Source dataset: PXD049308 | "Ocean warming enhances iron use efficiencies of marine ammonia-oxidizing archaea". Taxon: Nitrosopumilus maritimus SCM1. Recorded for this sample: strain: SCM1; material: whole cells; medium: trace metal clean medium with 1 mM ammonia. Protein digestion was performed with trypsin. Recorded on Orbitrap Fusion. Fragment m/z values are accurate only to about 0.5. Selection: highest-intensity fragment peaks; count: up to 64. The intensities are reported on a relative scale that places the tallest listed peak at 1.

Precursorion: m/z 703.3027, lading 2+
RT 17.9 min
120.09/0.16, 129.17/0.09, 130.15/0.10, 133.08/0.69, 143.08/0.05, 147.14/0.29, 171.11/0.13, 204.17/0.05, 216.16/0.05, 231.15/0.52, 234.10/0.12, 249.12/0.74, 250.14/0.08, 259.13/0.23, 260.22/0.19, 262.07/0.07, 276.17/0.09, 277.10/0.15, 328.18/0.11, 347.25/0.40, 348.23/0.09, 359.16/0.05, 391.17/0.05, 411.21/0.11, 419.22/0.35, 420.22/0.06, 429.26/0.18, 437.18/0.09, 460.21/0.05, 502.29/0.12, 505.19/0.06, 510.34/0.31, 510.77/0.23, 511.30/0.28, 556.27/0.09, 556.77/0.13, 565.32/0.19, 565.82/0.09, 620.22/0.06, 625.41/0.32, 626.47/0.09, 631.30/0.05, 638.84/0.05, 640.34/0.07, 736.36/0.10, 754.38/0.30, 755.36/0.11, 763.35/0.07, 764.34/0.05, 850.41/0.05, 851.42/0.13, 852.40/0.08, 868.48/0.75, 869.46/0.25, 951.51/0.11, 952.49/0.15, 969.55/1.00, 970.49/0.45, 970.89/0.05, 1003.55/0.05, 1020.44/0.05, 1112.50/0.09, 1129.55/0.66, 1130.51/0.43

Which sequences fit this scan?
EFC(+57.02)TNEDYSLK, probability 99%

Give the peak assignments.
147.14: y1
260.22: y2
347.25: y3
510.34: y4
625.41: y5
754.38: y6
868.48: y7
969.55: y8
1129.55: y9
565.32: y9^2
638.84: y10^2
277.10: b2
437.18: b3
129.17: y1-H2O
130.15: y1-NH3
736.36: y6-H2O
850.41: y7-H2O
851.42: y7-NH3
951.51: y8-H2O
952.49: y8-NH3
1112.50: y9-NH3
556.27: y9-H2O^2
259.13: b2-H2O
419.22: b3-H2O
763.35: b6-H2O
249.12: a2
120.09: F immonium
420.22: b3-H2O M+1
626.47: y5 M+1
755.36: y6 M+1
852.40: y7-NH3 M+1
869.46: y7 M+1
970.49: y8 M+1
1130.51: y9 M+1

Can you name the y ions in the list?
y1, y2, y3, y4, y5, y6, y7, y8, y9 and y10.

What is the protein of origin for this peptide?
Protein-disulfide isomerase (Nmar_0884, A9A269), residues 141 to 151.

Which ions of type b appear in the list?
b2 and b3.

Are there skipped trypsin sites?
The peptide contains none.